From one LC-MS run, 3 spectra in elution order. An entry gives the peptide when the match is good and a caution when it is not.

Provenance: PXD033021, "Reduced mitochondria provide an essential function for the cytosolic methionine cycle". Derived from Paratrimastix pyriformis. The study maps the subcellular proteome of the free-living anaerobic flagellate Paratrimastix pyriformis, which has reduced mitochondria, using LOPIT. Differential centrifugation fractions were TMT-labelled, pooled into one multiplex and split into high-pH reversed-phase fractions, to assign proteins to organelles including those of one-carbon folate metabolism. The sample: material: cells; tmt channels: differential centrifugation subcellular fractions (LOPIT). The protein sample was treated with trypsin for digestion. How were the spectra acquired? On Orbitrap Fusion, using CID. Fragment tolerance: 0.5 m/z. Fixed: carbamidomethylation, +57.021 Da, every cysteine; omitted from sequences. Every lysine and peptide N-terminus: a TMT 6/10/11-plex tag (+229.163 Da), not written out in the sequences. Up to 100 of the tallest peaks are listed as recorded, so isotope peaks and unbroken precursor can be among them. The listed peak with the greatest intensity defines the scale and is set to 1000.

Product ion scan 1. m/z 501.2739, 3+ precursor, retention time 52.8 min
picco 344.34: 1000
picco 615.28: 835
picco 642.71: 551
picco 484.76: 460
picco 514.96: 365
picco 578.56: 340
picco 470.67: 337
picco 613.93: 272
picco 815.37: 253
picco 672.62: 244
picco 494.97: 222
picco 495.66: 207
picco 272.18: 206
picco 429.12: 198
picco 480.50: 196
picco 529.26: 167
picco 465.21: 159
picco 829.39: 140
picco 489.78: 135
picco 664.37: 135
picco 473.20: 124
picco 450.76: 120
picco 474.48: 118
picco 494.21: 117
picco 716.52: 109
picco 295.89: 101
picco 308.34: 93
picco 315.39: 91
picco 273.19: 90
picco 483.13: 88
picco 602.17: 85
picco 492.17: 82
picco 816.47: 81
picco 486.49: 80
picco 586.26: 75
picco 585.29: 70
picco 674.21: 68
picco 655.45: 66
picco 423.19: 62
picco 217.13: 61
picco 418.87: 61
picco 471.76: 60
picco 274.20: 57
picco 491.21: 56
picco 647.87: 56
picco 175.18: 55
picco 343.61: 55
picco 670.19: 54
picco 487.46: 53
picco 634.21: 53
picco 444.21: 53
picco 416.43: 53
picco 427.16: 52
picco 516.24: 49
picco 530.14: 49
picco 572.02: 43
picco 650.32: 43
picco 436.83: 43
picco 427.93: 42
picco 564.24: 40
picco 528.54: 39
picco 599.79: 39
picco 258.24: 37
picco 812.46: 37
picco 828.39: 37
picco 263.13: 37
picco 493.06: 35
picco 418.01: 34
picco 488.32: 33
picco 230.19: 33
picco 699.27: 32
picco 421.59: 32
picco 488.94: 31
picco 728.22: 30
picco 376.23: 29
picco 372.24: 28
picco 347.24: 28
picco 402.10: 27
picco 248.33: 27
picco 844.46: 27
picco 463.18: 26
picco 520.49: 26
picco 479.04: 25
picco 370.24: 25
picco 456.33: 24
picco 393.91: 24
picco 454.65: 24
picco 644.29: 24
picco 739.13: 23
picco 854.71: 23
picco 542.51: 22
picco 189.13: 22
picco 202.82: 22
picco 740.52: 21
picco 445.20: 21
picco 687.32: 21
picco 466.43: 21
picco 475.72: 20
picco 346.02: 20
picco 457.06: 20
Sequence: RWDVNSPAATR
How sure: 95%
Share of listed intensity explained: 28%
Backbone bonds with an ion: 6 of 10
From protein: F-box domain-containing protein (PAPYR_180, A0ABQ8UV29)
Organism: Paratrimastix pyriformis
Residues the ladder does not order: R1-D3, V4-N5, P7-A8
Identified fragments: b3^2 344.34, y5 514.96, b8^2 578.56, b9^2 613.93, y8 815.37, b10^2 664.37, b5^2 450.76, b6^2 494.21, y6 602.17, y8+i 816.47, y1 175.18, y3 347.24, b3 687.32

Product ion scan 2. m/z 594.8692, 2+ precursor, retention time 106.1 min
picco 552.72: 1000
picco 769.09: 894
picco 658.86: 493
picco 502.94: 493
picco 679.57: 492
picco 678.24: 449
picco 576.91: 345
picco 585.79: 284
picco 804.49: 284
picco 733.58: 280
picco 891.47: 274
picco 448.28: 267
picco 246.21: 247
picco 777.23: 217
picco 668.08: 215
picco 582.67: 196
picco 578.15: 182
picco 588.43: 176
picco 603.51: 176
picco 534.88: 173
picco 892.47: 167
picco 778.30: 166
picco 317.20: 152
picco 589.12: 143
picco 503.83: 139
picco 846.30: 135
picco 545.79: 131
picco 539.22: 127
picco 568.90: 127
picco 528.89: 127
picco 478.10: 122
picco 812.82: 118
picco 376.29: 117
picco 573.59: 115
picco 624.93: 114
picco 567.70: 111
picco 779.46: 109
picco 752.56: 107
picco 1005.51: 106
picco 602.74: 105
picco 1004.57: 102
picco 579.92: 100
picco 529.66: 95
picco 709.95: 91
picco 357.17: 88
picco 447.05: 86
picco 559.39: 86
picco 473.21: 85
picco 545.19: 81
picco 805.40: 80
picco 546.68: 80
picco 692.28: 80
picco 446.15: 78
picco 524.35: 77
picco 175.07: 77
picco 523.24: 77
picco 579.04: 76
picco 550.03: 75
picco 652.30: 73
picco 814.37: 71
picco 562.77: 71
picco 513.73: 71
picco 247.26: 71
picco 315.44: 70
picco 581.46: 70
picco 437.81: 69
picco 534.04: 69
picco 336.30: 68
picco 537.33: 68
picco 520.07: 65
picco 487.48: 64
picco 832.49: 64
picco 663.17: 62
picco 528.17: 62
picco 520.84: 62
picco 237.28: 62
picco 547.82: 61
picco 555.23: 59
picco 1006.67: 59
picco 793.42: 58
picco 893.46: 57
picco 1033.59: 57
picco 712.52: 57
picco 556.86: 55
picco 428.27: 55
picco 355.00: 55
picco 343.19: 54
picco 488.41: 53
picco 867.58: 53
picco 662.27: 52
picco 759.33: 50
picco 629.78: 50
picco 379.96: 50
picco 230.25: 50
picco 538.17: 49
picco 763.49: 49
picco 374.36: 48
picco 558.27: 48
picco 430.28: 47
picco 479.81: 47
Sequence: not identified

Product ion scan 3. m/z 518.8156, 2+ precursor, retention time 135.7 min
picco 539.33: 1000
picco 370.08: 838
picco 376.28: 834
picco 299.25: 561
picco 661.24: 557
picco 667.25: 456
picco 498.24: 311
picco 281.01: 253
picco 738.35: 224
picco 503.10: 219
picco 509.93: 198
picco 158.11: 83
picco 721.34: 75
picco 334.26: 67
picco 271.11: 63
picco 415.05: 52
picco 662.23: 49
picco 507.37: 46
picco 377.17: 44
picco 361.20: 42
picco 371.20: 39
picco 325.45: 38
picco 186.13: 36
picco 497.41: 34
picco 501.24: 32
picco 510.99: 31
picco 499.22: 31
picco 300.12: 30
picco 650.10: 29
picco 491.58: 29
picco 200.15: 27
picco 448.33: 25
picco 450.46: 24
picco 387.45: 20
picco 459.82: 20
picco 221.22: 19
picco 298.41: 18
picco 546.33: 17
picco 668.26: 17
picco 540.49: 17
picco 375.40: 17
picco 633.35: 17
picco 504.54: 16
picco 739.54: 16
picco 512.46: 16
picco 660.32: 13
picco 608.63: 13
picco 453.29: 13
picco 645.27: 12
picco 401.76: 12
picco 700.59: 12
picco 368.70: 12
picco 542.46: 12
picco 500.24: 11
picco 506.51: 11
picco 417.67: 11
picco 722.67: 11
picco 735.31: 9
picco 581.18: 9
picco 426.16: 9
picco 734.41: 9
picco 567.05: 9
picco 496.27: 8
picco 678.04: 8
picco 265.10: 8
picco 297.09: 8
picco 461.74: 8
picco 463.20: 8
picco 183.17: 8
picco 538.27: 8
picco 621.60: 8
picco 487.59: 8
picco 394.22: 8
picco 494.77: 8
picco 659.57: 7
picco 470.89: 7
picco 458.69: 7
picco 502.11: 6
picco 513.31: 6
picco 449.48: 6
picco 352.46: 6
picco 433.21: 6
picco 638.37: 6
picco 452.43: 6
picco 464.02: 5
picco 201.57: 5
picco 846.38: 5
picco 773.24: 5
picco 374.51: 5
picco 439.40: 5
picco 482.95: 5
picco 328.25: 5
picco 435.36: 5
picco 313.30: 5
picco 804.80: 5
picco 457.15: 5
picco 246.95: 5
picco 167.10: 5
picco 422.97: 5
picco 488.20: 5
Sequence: no peptide assigned